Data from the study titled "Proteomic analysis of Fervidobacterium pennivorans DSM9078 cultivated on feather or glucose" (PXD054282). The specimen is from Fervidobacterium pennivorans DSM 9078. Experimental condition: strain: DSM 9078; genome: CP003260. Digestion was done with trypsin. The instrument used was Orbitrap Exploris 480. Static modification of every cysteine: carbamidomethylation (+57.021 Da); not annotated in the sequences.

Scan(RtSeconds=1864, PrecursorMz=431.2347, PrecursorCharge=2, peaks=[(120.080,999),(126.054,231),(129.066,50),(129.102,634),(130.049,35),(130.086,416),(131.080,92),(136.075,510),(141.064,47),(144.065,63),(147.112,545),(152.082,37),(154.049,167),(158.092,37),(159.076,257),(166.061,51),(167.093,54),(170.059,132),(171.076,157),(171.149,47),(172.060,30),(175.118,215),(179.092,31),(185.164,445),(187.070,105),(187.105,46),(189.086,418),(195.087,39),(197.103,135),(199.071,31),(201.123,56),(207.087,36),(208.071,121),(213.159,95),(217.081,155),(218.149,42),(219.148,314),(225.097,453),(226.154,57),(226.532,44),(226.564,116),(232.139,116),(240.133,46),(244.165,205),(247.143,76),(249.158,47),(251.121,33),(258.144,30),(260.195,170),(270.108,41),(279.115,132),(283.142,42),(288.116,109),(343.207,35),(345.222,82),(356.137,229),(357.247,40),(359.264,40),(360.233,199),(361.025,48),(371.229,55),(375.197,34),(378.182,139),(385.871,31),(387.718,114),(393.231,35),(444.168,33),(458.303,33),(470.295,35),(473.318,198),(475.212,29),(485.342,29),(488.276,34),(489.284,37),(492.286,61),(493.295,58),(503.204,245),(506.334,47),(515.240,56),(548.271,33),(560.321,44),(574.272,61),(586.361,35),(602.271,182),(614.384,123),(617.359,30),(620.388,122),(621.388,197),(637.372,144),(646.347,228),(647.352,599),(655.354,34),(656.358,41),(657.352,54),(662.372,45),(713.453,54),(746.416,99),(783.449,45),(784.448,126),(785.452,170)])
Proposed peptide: SHMFVIK
Match confidence: almost certain
Modifications: none | Formula: C40H64N10O9S | Error: -3.5 ppm | Matched intensity: 35% | Source protein: Oligoendopeptidase, pepF/M3 family (Ferpe_1906, H9UEL2) | Protein positions: 126-132 | Protein's organism: Fervidobacterium pennivorans | Measured neutral mass: 860.455 Da | Residues the ladder does not order: none
Assigned peaks:
120.080 → imm. F
129.102 → y1-H2O
147.112 → y1
225.097 → b2
130.086 → y1-NH3
503.204 → b4
356.137 → b3
602.271 → b5
260.195 → y2
637.372 → y5
378.182 → int MFV
197.103 → a2
387.718 → y6++
515.240 → int HMFV
506.334 → y4
359.264 → y3
207.087 → b2-H2O
475.212 → a4